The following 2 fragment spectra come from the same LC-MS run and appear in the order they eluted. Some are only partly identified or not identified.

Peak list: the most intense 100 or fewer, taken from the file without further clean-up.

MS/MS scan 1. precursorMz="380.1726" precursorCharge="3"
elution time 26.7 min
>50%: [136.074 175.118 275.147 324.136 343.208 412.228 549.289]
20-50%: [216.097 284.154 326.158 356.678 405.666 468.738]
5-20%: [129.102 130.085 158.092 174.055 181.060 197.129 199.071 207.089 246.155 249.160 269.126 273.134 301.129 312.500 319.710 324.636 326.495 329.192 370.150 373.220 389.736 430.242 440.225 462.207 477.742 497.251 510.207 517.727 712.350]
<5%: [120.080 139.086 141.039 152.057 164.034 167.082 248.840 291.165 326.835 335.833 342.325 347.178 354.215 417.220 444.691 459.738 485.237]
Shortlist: {"SQLYHS[Phospho]PAR": "99%"}
Theoretical neutral mass: 1137.4968 Da
Precursor error: -0.7 ppm
Matched intensity: 66%
Backbone bonds with an ion: 7 of 8
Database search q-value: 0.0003
Measured neutral mass: 1137.496 Da
Termini: one end was not made by the enzyme
What each peak is:
  175.118 y1
  246.155 y2
  343.208 y3
  510.207 y4
  324.136 y5++
  405.666 y6++
  462.207 y7++
  216.097 b2
  158.092 y1-NH3
  412.228 y4-H3PO4
  549.289 y5-H3PO4
  275.147 y5-H3PO4++
  712.350 y6-H3PO4
  356.678 y6-H3PO4++
  517.727 y8-NH3++
  199.071 b2-NH3
  273.134 int(YH-CO)
  301.129 int(YH)
  136.074 imm(Y)
  324.636 y5++ isotope

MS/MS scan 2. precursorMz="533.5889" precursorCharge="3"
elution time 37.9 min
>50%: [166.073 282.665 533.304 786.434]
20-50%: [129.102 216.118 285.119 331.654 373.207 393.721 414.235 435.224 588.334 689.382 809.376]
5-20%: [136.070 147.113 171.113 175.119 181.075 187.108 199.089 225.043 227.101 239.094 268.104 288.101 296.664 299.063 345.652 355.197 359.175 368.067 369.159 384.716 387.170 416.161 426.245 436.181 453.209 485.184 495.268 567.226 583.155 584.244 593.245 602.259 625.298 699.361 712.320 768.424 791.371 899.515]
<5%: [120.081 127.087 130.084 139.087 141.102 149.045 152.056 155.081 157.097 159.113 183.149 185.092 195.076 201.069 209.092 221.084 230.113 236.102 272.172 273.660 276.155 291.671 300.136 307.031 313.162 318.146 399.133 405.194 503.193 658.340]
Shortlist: {"S[Phospho]QSMSVLPTSKPEK": "60%", "SQS[Phospho]MSVLPTSKPEK": "40%"}
The site of the modification is ambiguous.
Measured neutral mass: 1597.745 Da
What each peak is, taking the likeliest candidate:
  147.113 y1
  276.155 y2
  373.207 y3
  187.108 y3++
  588.334 y5
  689.382 y6
  786.434 y7
  393.721 y7++
  899.515 y8
  129.102 y1-H2O
  130.084 y1-NH3
  355.197 y3-H2O
  768.424 y7-H2O
  384.716 y7-H2O++
  285.119 b3-H3PO4
  416.161 b4-H3PO4
  503.193 b5-H3PO4
  583.155 b5-H2O
  602.259 b6-H3PO4
  300.136 int(MSV-H2O)
  318.146 int(MSV)
  414.235 int(PTSK)

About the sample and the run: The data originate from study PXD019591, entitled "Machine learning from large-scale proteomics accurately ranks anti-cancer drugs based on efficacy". Sample: Homo sapiens. Urea lysis, trypsin digestion, Oasis HLB desalting, TiO2 phosphopeptide enrichment; LC-MS/MS on Dionex UltiMate 3000 with Q Exactive Plus, 60 min gradient, data-dependent HCD acquisition. Experimental condition: material: cancer cell line. The digesting enzyme was trypsin. The spectra were recorded on Q Exactive Plus.